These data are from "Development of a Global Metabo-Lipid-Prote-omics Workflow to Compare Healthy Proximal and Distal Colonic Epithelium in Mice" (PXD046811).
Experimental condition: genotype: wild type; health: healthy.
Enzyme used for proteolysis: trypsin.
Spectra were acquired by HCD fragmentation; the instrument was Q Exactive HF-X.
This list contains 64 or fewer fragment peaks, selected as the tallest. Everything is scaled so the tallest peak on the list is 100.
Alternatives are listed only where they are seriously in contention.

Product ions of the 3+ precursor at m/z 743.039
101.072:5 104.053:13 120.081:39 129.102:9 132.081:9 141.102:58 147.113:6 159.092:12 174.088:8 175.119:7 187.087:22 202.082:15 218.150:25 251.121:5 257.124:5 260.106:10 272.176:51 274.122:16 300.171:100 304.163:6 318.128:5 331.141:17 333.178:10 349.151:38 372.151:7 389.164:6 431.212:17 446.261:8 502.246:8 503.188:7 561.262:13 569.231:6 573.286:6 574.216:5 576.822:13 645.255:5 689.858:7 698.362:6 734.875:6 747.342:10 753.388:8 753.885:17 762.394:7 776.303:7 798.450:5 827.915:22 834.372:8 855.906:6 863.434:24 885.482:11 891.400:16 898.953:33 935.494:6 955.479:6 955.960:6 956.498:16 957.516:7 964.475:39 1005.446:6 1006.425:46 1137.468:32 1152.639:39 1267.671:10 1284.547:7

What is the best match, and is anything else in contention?
LWMAAMQQDPVASSHKIDAK, 99%

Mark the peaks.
[(147.113, "y1"), (218.150, "y2"), (333.178, "y3"), (446.261, "y4"), (798.450, "y7"), (885.482, "y8"), (1152.639, "y11"), (576.822, "y11++"), (1267.671, "y12"), (698.362, "y13++"), (762.394, "y14++"), (827.915, "y15++"), (863.434, "y16++"), (898.953, "y17++"), (964.475, "y18++"), (300.171, "b2"), (431.212, "b3"), (502.246, "b4"), (573.286, "b5"), (129.102, "y1-H2O"), (689.858, "y13-NH3++"), (753.388, "y14-H2O++"), (753.885, "y14-NH3++"), (955.960, "y18-NH3++"), (272.176, "a2"), (257.124, "internal QQ"), (260.106, "internal MQ"), (274.122, "internal MAA"), (318.128, "internal WM"), (331.141, "internal AMQ"), (372.151, "internal QQD"), (389.164, "internal WMA"), (101.072, "immonium Q"), (104.053, "immonium M"), (159.092, "immonium W")]
Another precursor seems to contribute: NSFMNGSWGAEER/2 at m/z 742.81, with y1 175.119, b2 202.082, y2 304.163, b3 349.151, y5 561.262, y6 747.342, y7 834.372, y8 891.400, y9 1005.446